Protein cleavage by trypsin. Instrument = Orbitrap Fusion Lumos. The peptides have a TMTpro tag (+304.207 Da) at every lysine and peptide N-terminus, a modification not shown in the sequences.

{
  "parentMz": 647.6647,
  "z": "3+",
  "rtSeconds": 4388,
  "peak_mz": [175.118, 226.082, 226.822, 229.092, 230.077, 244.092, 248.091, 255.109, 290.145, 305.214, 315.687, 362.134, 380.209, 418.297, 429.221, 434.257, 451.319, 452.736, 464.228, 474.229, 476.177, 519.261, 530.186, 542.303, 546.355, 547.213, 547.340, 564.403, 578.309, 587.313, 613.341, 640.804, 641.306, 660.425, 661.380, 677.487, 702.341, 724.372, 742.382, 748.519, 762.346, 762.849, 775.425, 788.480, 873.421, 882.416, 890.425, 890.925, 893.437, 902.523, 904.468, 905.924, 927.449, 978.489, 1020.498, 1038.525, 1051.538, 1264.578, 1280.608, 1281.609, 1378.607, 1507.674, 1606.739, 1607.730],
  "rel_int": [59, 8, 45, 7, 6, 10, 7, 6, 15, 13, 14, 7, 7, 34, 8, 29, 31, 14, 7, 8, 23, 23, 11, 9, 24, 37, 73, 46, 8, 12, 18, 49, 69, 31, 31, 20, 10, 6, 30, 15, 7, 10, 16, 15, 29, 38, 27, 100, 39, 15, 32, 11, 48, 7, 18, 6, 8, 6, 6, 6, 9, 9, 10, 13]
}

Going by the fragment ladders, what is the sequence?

The uncharged mass of the precursor at m/z 647.6647 (3+) is 1939.972 Da.

The y ladder begins at 19.018 (water plus a proton) and is read from the C-terminus:
y1 175.118: +156.100 = R
y2 290.145: +115.027 = D
y? 1280.608: +990.463 = an unread stretch
Mass difference, last y ion to MH+: 660.37 = an unread stretch

From the N-terminus, the b series, with one proton (1.007) as its origin:
b1 418.297: +417.290 = L/I with the terminal +304.21
b2 546.355: +128.058 = Q
b3 661.380: +115.025 = D
b4 775.425: +114.045 = N
b5 904.468: +129.043 = E
b6 1051.538: +147.070 = F

Across the two ladders, b 1051.538 to the complement of y 290.145: 600.30 = an unread stretch

The steps fix LQDNEF[600.30]DR, where a mass stands for residues that they leave open. L stands for leucine or isoleucine, which have the same mass.

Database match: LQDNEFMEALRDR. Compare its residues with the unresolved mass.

MEALR accounts for the 600.30 gap (calc. 600.305).
Calculated mass 1939.975 Da; observed 1939.972 Da.

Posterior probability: 0.99
Annotated peaks: y1 175.118 | y2 290.145 | tag ion 305.214 | y5(2+) 315.687 | y6(2+) 380.209 | b1 418.297 | y3-17 429.221 | y8(2+) 519.261 | y4-17 542.303 | b2 546.355 | y5-17 613.341 | y10(2+) 640.804 | y10(2+)+i 641.306 | b3 661.380 | y6-17 742.382 | y12(2+) 762.346 | y12(2+)+i 762.849 | b4 775.425 | y7-17 873.421 | b5 904.468 | y8-17 1020.498 | b6 1051.538 | y10 1280.608 | y10+i 1281.609 | y11-17 1378.607